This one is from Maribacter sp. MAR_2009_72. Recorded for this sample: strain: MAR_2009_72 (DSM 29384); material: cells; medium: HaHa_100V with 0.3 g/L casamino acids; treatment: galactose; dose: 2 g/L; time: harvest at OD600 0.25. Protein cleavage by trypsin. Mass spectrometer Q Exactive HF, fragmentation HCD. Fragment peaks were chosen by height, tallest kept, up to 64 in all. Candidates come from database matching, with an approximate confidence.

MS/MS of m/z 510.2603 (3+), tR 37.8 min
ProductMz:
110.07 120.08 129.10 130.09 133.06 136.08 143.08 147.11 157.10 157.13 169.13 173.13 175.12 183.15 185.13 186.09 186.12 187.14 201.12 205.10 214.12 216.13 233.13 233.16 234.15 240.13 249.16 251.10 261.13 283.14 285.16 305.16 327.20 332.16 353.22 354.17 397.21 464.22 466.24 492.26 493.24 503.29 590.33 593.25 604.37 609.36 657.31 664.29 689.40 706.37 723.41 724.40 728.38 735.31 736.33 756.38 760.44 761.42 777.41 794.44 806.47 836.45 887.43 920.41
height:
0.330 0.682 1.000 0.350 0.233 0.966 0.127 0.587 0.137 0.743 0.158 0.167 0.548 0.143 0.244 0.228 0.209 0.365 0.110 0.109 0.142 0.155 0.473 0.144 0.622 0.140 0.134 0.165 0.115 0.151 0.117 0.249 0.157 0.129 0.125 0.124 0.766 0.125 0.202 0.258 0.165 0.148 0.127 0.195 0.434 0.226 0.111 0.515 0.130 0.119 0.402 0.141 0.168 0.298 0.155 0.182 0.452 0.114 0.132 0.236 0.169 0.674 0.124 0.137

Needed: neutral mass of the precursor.
1527.759 Da [(m/z − 1.00728) × 3].

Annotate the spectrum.
y1-H2O at 129.10; y1-NH3 at 130.09; immonium Y at 136.08; y1 at 147.11; int. AAA at 214.12; y2-H2O at 216.13; y2 at 234.15; b3-H2O at 283.14; int. ANV at 285.16; int. NVL at 327.20; y3 at 397.21; b4 at 464.22; b5 at 593.25; y5 at 609.36; b6 at 664.29; y6-NH3 at 706.37; y6 at 723.41; y7-NH3 at 777.41; y7 at 794.44; b9 at 920.41

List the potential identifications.
GDKYEAAANVLYSK (confidence 99%)

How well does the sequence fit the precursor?
Error in ppm: +1.4 (calculated m/z 510.2596).

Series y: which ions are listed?
y1, y2, y3, y5, y6 and y7.